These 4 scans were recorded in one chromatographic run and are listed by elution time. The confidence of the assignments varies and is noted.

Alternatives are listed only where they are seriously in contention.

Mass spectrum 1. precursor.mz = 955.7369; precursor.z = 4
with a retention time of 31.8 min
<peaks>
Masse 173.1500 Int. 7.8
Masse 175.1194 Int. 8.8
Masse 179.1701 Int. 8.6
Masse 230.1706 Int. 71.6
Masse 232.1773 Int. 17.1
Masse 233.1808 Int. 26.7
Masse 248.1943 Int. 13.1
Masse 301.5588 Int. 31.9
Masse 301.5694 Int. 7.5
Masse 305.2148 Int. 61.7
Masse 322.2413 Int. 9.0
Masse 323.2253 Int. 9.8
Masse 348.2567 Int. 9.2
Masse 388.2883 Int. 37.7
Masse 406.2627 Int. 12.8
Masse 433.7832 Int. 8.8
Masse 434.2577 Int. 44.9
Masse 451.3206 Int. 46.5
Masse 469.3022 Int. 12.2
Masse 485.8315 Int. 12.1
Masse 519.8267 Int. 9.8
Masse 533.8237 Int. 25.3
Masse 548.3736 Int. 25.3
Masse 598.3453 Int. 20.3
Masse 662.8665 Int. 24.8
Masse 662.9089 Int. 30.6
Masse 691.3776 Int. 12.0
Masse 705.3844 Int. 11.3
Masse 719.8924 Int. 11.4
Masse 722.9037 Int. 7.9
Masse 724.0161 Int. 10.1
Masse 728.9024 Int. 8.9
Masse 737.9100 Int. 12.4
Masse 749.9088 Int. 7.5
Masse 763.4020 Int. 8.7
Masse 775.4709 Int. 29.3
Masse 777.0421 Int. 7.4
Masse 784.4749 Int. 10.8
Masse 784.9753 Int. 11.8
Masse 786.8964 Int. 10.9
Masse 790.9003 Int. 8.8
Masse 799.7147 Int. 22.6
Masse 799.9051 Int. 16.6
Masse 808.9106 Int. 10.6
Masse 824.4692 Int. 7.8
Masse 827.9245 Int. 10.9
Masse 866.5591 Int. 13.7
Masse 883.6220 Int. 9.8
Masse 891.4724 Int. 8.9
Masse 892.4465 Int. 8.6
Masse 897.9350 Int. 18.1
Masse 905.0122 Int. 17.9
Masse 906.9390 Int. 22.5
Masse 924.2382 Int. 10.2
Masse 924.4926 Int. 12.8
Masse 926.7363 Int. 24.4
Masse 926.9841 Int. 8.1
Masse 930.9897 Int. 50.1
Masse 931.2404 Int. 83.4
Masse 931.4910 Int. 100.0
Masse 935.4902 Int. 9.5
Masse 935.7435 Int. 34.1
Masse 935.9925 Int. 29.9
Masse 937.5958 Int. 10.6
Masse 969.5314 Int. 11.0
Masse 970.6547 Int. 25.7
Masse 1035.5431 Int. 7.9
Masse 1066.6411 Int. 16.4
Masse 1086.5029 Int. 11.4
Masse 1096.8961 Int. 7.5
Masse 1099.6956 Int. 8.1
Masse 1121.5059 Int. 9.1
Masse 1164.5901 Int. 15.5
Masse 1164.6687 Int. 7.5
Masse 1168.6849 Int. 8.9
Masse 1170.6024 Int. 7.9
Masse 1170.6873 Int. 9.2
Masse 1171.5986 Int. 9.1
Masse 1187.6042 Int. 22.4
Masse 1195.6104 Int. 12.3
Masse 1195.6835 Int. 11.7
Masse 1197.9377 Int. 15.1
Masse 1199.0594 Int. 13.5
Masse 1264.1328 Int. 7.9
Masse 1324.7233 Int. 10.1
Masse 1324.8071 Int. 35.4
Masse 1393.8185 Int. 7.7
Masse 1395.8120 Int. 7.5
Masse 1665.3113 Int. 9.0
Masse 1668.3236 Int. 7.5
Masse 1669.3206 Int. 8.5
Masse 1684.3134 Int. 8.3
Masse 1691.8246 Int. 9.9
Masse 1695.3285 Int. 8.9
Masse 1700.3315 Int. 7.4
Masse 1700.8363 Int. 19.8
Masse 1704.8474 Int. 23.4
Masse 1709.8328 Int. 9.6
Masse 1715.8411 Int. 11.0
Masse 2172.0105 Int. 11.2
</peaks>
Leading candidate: [+304.2071]-AK[+304.2071]EEQ[+0.9840]QDDTVYM[+15.9949]GK[+304.2071]VTFSC[+58.0055]AAGLGQR
Conf.: weak
What each peak is: 305.2148 [tag ion]; 533.8237 [b4++]; 598.3453 [b5++]; 1066.6411 [b4]; 469.3022 [b3++]; 1195.6835 [b5]; 719.8924 [b7++]; 827.9245 [b9++]; 937.5958 [b3]; 348.2567 [a1]; 175.1194 [y1]

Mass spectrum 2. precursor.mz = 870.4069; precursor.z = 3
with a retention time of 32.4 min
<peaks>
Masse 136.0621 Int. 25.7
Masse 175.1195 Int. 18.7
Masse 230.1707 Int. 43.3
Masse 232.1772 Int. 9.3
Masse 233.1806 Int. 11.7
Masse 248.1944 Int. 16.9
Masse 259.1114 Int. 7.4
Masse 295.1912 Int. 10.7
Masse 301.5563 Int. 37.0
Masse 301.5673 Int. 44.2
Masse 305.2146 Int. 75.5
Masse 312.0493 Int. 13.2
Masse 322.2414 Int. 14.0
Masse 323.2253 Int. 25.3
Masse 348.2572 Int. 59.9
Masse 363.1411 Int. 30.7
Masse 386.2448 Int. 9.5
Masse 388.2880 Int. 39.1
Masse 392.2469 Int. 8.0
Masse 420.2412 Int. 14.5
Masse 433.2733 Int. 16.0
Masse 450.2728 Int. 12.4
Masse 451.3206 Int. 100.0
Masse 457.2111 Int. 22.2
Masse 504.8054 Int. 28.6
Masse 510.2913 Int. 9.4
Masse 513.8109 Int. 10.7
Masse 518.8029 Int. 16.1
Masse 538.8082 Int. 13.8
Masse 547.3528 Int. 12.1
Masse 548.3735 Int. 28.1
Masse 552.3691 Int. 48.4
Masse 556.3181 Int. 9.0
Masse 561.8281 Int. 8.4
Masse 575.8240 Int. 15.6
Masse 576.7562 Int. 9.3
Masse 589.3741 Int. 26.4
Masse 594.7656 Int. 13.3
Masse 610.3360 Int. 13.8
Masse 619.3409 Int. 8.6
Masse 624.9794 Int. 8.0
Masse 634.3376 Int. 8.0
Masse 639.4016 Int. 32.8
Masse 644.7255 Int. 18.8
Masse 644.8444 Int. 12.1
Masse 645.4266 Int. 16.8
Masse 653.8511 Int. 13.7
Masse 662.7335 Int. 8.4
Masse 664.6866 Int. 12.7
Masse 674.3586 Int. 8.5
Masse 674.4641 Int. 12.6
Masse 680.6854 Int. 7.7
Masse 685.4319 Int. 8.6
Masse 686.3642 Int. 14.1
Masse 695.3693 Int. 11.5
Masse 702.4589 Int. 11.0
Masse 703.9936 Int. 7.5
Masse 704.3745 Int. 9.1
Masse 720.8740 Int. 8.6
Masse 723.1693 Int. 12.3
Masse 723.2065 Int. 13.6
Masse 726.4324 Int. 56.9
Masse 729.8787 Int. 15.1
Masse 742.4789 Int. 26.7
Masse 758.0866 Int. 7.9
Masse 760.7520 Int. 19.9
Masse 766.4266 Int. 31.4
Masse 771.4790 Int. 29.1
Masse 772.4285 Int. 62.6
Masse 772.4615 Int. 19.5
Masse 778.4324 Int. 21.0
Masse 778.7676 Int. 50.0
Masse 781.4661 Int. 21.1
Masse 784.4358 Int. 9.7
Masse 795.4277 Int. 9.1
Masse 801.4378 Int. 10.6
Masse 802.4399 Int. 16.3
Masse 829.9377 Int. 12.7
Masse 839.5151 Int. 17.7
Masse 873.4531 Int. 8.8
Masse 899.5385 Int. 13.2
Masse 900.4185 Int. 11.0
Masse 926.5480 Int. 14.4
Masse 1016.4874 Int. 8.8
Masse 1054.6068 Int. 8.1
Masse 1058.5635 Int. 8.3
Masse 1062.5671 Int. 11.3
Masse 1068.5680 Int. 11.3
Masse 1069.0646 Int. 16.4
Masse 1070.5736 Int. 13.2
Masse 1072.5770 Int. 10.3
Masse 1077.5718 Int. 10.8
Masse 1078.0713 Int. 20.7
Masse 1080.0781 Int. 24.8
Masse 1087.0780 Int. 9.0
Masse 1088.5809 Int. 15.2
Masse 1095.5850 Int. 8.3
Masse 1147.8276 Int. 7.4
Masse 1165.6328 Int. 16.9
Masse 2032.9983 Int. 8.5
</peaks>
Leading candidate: [+304.2071]-QRIS[+79.9663]QHGGSS[+79.9663]T[+79.9663]SLSSTK[+304.2071]
Conf.: moderate
Close rivals: [+304.2071]-QRIS[+79.9663]QHGGSS[+79.9663]TS[+79.9663]LSSTK[+304.2071] - very weak; [+304.2071]-QRIS[+79.9663]QHGGSST[+79.9663]S[+79.9663]LSSTK[+304.2071] - very weak; [+304.2071]-QRIS[+79.9663]QHGGS[+79.9663]S[+79.9663]TSLSSTK[+304.2071] - very weak
Protein: Serine/threonine-protein kinase DCLK1 (Dclk1, Q9JLM8)
Position in protein: 344-360
What each peak is, assuming the first: 451.3206 [y1]; 305.2146 [tag ion]; 726.4324 [y4]; 552.3691 [y2]; 639.4016 [y3]; 771.4790 [b4-H3PO4]; 589.3741 [b2]; 839.5151 [y5]; 518.8029 [b6-H3PO4++]; 433.2733 [b1]; 575.8240 [b8-H3PO4++]; 926.5480 [y6]; 899.5385 [b5-H3PO4]; 674.4641 [a3]; 450.2728 [b5-H3PO4++]; 702.4589 [b3]; 295.1912 [b2++]; 386.2448 [b4-H3PO4++]; 619.3409 [b9-H3PO4++]; 685.4319 [b3-NH3]

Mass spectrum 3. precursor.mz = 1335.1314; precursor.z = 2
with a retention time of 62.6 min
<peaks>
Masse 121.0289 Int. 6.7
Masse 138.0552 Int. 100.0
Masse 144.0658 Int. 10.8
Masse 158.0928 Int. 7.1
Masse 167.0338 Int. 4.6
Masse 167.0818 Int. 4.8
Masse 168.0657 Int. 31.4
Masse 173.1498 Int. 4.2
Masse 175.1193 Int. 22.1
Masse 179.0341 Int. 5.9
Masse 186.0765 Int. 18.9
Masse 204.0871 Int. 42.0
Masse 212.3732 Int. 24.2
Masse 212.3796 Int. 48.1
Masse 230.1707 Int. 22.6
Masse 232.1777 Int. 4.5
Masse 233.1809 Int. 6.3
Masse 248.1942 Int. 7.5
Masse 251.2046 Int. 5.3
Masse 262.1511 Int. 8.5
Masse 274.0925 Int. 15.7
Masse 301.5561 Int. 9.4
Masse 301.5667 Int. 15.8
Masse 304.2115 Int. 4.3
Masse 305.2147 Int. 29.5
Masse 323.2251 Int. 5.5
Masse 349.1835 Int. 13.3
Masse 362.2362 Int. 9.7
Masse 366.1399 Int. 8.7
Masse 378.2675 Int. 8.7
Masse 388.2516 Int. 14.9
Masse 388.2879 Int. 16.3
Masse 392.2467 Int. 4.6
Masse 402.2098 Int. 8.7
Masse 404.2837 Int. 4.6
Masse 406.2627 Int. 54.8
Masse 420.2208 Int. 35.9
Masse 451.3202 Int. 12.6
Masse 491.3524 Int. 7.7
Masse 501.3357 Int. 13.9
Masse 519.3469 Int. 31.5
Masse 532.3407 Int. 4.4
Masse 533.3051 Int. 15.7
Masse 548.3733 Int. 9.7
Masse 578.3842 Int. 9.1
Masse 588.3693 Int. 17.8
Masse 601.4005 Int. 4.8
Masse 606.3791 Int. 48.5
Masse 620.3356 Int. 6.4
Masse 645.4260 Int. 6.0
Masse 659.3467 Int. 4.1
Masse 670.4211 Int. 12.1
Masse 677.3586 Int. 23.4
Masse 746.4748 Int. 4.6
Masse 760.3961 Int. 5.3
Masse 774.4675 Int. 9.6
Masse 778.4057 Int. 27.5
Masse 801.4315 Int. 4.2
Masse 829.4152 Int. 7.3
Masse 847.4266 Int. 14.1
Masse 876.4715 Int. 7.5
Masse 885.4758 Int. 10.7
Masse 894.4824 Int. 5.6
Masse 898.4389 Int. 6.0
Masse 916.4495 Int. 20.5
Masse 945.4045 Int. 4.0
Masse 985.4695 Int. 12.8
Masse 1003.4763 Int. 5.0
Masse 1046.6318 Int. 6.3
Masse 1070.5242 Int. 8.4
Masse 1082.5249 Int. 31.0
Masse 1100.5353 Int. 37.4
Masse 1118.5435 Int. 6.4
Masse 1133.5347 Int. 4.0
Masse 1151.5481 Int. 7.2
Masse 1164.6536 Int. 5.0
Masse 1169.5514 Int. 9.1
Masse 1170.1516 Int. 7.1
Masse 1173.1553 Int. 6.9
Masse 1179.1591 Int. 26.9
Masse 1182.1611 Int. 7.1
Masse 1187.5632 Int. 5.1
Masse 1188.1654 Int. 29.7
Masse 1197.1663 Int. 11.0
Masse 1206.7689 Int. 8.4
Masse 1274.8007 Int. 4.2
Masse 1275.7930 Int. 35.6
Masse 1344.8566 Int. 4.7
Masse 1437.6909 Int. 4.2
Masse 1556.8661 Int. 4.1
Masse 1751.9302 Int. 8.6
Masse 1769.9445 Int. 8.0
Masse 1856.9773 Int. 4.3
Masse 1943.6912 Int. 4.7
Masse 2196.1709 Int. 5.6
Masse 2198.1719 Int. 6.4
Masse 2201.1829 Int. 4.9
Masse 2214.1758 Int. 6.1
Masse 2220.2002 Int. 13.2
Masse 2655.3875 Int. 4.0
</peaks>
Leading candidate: [+304.2071]-TLSPAK[+304.2071]S[+79.9663]PSS[+79.9663]S[+79.9663]TGSIASSR
Conf.: weak
Close rivals: [+304.2071]-TLSPAK[+304.2071]S[+79.9663]PS[+79.9663]SS[+79.9663]TGSIASSR - very weak; [+304.2071]-TLSPAK[+304.2071]S[+79.9663]PSS[+79.9663]ST[+79.9663]GSIASSR - very weak
Protein: Disintegrin and metalloproteinase domain-containing protein 22 (Adam22, Q9R1V6)
Position in protein: 858-876
What each peak is, assuming the first: 406.2627 [b1]; 606.3791 [b3]; 420.2208 [y4]; 1275.7930 [b7-H3PO4]; 519.3469 [b2]; 305.2147 [tag ion]; 778.4057 [y8]; 677.3586 [y7]; 175.1193 [y1]; 588.3693 [b3-H2O]; 533.3051 [y5]; 847.4266 [y9-H3PO4]; 501.3357 [b2-H2O]; 349.1835 [y3]; 774.4675 [b5]; 578.3842 [a3]; 402.2098 [y4-H2O]; 378.2675 [a1]; 262.1511 [y2]; 1206.7689 [b6]; 491.3524 [a2]; 158.0928 [y1-NH3]; 620.3356 [y6]; 760.3961 [y8-H2O]; 601.4005 [int. PAK[+304.2071]]; 746.4748 [a5]; 659.3467 [y7-H2O]; 945.4045 [y9]

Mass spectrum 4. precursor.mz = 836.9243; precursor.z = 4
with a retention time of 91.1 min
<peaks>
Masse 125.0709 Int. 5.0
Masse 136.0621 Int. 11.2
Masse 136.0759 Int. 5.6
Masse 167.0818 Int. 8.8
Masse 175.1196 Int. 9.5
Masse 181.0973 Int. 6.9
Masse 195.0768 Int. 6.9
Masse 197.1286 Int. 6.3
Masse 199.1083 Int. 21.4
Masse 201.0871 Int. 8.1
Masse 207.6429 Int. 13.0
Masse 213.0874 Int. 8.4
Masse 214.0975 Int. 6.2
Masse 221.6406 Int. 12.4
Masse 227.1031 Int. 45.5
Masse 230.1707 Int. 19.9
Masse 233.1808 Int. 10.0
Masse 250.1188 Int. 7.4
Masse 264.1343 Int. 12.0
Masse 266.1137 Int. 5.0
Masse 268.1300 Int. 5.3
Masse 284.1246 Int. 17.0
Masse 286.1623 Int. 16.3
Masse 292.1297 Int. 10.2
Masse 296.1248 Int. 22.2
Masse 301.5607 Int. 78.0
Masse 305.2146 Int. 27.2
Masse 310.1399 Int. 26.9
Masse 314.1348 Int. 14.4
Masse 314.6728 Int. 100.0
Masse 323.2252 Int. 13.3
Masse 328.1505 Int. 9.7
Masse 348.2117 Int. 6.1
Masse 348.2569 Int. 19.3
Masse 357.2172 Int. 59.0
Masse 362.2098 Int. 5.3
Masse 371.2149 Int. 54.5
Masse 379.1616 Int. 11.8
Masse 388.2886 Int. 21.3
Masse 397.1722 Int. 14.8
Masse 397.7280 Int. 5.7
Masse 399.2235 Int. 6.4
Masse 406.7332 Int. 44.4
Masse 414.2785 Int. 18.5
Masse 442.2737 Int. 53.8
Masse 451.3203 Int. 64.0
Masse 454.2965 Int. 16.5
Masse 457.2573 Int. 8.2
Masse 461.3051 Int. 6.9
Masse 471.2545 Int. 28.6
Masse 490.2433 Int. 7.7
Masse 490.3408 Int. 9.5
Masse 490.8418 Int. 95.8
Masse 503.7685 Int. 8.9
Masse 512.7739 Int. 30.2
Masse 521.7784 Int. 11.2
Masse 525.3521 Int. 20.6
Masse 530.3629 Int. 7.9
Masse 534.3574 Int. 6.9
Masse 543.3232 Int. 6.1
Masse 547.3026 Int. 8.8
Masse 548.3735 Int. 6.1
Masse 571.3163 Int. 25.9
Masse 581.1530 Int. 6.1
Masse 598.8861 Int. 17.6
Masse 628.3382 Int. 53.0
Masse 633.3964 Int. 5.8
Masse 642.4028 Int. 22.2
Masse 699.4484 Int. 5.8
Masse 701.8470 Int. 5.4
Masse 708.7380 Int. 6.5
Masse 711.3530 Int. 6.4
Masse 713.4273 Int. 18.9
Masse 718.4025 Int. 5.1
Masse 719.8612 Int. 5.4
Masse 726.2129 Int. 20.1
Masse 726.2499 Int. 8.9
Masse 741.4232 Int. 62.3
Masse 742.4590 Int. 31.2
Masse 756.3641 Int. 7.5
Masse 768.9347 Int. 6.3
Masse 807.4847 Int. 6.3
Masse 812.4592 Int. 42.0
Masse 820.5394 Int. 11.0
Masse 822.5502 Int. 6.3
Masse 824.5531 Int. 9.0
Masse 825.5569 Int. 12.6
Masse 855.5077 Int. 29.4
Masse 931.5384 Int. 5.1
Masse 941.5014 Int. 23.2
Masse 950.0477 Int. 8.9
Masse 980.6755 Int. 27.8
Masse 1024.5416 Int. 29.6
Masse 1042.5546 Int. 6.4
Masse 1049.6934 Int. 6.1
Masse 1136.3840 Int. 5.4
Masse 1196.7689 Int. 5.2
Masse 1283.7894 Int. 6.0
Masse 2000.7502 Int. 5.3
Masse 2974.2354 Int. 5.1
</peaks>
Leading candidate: [+304.2071]-HEGLAETPETS[+79.9663]PESLSFS[+79.9663]PK[+304.2071]K[+304.2071] at M+1
Conf.: moderate
Close rivals: [+304.2071]-HEGLAETPET[+79.9663]SPESLSFS[+79.9663]PK[+304.2071]K[+304.2071] at M+1 - very weak; [+304.2071]-HEGLAET[+79.9663]PETSPESLSFS[+79.9663]PK[+304.2071]K[+304.2071] at M+1 - very weak
Protein: Ankyrin-2 (Ank2, Q8C8R3)
Position in protein: 2196-2216
What each peak is, assuming the first: 314.6728 [b3++]; 490.8418 [y3++]; 451.3203 [y1]; 741.4232 [b4]; 371.2149 [b4++]; 442.2737 [b1]; 628.3382 [b3]; 227.1031 [int. PE]; 406.7332 [b5++]; 812.4592 [b5]; 742.4590 [y8-H3PO4++]; 512.7739 [b7-H2O++]; 1024.5416 [b7-H2O]; 855.5077 [y10-H3PO4++]; 471.2545 [b6++]; 980.6755 [y3]; 305.2146 [tag ion]; 310.1399 [int. ETP-H2O]; 571.3163 [b2]; 941.5014 [b6]; 642.4028 [y6-H3PO4++]; 296.1248 [int. PES-H2O]; 199.1083 [int. TP]; 525.3521 [y4-H3PO4++]; 713.4273 [a4]; 414.2785 [a1]; 598.8861 [y5-H3PO4++]; 286.1623 [b2++]; 314.1348 [int. PES]; 221.6406 [b1++]; 521.7784 [b7++]; 328.1505 [int. ETP]; 201.0871 [int. AE]; 530.3629 [int. PK[+304.2071]]; 181.0973 [int. TP-H2O]; 1042.5546 [b7]; 1049.6934 [y4-H3PO4]; 543.3232 [a2]; 1283.7894 [y6-H3PO4]; 397.7280 [b5-H2O++]; 719.8612 [b11-H3PO4++]; 362.2098 [b4-H2O++]; 1196.7689 [y5-H3PO4]

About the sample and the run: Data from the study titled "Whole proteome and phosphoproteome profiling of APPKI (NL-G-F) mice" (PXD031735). Species of origin: Mus musculus. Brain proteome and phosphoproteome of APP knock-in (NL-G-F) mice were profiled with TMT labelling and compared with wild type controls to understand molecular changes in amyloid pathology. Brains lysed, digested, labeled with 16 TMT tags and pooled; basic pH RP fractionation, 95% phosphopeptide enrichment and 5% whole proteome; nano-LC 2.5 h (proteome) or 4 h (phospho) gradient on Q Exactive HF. Protein digestion was performed with trypsin. MS2 spectra: HCD, acquired on Q Exactive HF.